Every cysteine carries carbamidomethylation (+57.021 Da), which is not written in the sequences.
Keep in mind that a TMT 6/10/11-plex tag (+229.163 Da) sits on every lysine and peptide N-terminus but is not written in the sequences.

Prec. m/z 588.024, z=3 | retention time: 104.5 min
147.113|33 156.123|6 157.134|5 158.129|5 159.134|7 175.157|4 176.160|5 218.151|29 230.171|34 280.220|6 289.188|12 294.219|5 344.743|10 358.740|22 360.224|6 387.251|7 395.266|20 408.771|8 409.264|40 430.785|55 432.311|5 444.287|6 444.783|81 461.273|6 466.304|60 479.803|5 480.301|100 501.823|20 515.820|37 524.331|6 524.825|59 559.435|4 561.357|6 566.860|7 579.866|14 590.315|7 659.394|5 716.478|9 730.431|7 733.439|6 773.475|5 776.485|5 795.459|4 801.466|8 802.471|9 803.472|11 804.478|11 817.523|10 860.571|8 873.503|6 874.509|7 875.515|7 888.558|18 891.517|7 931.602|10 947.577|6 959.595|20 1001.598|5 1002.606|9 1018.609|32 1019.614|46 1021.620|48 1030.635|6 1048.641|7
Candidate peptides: unidentified
Measured neutral mass: 1761.050 Da

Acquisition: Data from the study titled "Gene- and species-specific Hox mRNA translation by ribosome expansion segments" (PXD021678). Sample: Mus musculus. The sample: strain: C3H/10T1/2; material: cell lysate; extract: 4xS1m aptamer RNA pulldown, RNase A eluate. The protease here was trypsin. Spectra from LTQ Orbitrap Elite, fragmentation method HCD.